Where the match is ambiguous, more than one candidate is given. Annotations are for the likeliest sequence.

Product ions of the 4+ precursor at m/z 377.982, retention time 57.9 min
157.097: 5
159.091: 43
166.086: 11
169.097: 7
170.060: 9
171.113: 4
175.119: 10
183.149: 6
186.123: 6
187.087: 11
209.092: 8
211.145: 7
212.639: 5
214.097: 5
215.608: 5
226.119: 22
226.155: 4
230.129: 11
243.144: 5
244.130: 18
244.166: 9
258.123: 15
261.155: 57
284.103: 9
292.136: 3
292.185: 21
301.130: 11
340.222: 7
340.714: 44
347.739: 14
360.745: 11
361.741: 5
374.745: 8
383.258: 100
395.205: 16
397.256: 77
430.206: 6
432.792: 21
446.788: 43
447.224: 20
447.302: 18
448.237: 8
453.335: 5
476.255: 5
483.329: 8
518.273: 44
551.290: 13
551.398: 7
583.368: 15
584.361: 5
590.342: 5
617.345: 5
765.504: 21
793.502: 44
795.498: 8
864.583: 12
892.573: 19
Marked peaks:
- y2 +NK, 261.155
- y4 +AW, 518.273
- y5 +V, 617.345
- b5, 583.368
- b5(2+), 292.185
- b6(2+) +P, 340.714
- b7 +I, 793.502
- b7(2+), 397.256
- b8 +V, 892.573
- b8(2+), 446.788
- y2-H2O, 243.144
- y2-NH3, 244.130
- y3-NH3, 430.206
- y3-NH3(2+), 215.608
- a7, 765.504
- a8, 864.583
- internal VA, 171.113
- internal PI-CO, 183.149
- internal PI, 211.145
- internal AW-CO, 230.129
- internal AW, 258.123
- internal WN, 301.130
- Imm-W, 159.091
Ranked matches:
1. AGK[Carbamidomethyl]LRPIVVAWNK - tentative
2. [Carbamidomethyl]-AGKLRPIVVAWNK - speculative

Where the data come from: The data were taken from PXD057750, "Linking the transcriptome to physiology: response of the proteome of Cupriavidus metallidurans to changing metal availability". Source organism: Cupriavidus metallidurans CH34. Experimental condition: medium: Tris-buffered mineral salt medium with sodium gluconate. Proteolysis was carried out with trypsin. These are HCD spectra acquired on Orbitrap Exploris 480.